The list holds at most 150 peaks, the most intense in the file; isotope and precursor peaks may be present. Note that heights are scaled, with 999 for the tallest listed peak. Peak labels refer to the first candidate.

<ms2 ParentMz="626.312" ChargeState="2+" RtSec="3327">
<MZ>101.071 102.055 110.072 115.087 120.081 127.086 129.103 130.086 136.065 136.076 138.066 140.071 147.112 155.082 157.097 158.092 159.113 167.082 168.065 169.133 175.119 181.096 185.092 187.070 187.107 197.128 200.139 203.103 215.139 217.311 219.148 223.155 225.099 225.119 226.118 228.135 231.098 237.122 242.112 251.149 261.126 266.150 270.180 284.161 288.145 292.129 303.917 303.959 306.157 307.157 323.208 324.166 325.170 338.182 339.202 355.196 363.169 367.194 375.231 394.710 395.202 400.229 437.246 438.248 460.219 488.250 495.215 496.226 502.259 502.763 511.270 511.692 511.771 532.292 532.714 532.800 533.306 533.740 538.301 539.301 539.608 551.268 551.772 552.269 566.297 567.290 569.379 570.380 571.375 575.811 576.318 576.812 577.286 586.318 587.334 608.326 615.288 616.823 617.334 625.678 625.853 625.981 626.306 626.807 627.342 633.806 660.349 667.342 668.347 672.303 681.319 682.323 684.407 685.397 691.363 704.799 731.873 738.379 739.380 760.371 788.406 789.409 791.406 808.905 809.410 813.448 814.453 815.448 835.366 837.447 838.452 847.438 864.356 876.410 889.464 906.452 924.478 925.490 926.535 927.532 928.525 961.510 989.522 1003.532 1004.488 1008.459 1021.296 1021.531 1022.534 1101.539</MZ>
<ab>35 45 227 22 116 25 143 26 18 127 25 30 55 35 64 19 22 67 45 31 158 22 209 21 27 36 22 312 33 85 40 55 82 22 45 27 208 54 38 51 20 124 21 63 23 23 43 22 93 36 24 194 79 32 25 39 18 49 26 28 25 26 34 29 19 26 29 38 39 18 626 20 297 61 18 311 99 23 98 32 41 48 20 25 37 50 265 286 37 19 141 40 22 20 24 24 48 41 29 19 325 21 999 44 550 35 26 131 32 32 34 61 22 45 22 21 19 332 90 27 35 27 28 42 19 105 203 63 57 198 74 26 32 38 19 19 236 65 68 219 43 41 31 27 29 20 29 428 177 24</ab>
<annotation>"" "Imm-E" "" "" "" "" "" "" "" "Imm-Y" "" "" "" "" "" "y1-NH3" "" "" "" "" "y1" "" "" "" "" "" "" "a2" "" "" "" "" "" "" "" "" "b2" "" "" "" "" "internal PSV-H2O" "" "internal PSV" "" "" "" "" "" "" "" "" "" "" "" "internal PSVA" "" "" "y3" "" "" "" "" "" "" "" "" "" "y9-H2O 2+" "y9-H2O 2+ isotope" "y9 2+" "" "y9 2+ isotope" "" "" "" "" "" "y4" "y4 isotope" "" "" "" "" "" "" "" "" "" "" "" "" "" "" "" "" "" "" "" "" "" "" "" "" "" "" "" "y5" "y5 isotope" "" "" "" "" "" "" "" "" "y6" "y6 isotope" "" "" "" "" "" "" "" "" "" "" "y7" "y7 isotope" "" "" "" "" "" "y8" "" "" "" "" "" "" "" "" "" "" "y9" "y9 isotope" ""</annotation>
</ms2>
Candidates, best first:
1. TEPSVAEYTVR | 99%
Modifications: none | Theoretical neutral mass: 1250.6143 Da | Explained intensity: 32% | Bond coverage: 8 of 10 | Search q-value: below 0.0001 | From protein: DnaJ homolog subfamily C member 3 (Dnajc3, Q91YW3) | Residues: 297-307 | Taxon: Mus musculus
Likely interfering peptide: VSHIEDPALIR, 2+, precursor 625.35. Ions: b2 187.11; b3 324.17; b5 566.30; y5 569.38; b6 681.32; y6 684.41; y7 813.45; y8 926.54

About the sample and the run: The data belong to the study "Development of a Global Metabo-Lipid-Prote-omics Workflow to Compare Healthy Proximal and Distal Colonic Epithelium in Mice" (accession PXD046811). Sample species: Mus musculus. Sample conditions: genotype: wild type; health: healthy. Enzymatic digestion was performed using trypsin. Fragmentation was carried out by HCD, with Q Exactive HF-X as the instrument.